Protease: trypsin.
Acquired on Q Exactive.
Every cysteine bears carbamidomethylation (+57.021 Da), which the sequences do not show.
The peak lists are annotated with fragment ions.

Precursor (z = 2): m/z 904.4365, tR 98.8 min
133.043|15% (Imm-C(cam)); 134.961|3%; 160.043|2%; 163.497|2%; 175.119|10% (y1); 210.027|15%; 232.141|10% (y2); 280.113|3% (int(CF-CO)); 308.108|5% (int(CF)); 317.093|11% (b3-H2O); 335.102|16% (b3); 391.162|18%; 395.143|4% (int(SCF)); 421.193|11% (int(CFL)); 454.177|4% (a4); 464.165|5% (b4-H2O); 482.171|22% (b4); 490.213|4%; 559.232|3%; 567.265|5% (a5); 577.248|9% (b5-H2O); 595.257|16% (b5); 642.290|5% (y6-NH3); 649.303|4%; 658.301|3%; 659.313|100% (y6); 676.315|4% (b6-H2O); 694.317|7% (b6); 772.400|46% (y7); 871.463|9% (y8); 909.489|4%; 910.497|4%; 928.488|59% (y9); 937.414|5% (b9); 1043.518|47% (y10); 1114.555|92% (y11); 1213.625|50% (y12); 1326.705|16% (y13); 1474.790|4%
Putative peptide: SSCFLVADGVLPSNEGR
Match confidence: 99%
Modifications: only the fixed ones
Chemical formula: C76H122N22O27S
Calculated monoisotopic mass: 1806.8570 Da
Error: +0.8 ppm
Intensity explained: 90%
Backbone bonds with an ion: 11 of 16
Neutral mass: 1806.858 Da